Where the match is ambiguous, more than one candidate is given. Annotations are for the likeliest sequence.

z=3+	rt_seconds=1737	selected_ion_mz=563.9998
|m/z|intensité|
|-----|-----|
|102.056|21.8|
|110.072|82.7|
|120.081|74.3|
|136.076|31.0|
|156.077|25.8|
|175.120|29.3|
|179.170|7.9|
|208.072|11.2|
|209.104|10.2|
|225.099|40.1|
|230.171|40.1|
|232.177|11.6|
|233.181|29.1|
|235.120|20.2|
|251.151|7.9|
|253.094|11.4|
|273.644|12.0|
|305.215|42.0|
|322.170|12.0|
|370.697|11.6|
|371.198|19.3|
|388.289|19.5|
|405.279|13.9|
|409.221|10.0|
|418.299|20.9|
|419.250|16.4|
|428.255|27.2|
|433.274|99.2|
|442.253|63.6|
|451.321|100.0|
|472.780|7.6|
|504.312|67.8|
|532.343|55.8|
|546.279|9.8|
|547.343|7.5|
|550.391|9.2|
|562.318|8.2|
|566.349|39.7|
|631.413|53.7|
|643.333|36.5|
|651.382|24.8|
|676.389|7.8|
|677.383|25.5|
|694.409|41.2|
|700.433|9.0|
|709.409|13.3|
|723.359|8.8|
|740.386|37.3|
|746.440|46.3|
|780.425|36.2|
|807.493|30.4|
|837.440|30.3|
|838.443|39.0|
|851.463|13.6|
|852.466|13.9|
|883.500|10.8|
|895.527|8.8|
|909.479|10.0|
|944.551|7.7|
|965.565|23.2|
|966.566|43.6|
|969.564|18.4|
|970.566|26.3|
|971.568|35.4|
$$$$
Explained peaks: 451.321 y1 | 566.349 y2 | 694.409 y3 | 807.493 y4 | 944.551 y5 | 472.780 y5^2 | 433.274 b1 | 532.343 b2 | 631.413 b3 | 746.440 b4 | 883.500 b5 | 442.253 b5^2 | 677.383 y3-NH3 | 405.279 a1 | 110.072 Imm-H | 305.215 whole tag
Proposed peptide: (+304.21)-QVVDHLQDK(+304.21), firm
Source protein: Cis-retinol/3alpha hydroxysterol short-chain dehydrogenase-like protein (Rdh16f2, Q8K3M1); Residues the ladder does not order: none
Likely co-fragmented peptide: (+304.21)-QAFEAPPPHAYR [z=3] - 175.120 y1 | 409.221 y3 | 504.312 b2 | 546.279 y4 | 643.333 y5 | 651.382 b3 | 740.386 y6 | 780.425 b4 | 837.440 y7 | 851.463 b5

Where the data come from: Sample from Mus musculus. Sample details: run type: fraction series; material: liver; fraction: 31. Proteins were cut into peptides with trypsin. Spectra were acquired by HCD fragmentation; the instrument was Orbitrap Exploris 480.